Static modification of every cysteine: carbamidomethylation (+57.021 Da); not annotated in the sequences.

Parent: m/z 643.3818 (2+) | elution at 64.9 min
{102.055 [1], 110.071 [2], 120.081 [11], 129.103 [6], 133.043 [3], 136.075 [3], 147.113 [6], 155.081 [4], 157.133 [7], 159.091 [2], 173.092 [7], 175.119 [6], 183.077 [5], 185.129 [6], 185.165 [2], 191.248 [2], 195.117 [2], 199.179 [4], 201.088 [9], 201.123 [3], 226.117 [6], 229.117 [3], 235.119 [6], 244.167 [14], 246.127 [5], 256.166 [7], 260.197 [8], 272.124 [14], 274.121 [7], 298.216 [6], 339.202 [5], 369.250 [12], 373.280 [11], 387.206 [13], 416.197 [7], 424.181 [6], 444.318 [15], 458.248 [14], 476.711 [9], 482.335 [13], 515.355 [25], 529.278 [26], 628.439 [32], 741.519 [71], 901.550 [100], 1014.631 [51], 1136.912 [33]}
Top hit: EAALCLLAALLK
Probability correct: 0.99
Modifications: only the fixed ones; Elemental formula: C58H104N14O16S; Precursor mass error: +1.2 ppm; Share of listed intensity explained: 70%; Backbone bonds with an ion: 10 of 11; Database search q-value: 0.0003; Residues the ladder does not order: E1-A2
Marked peaks:
  147.113 y1
  260.197 y2
  373.280 y3
  444.318 y4
  515.355 y5
  628.439 y6
  741.519 y7
  901.550 y8
  1014.631 y9
  201.088 b2
  272.124 b3
  129.103 y1-H2O
  183.077 b2-H2O
  102.055 a1
  173.092 a2
  157.133 AL-CO internal
  185.129 AL internal
  246.127 LC-CO internal
  256.166 AAL internal
  274.121 LC internal
  369.250 LLAA internal
  387.206 LCL internal
  416.197 AALC internal
  133.043 imm C(cam)

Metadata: The biological material was derived from Polytomella sp. SAG 198.80. Recorded for this sample: strain: SAG 198.80; material: cells; medium: HBP medium with butyrate (1 gC/L); time: exponential growth phase. Digestion: trypsin. The instrument was Q Exactive HF.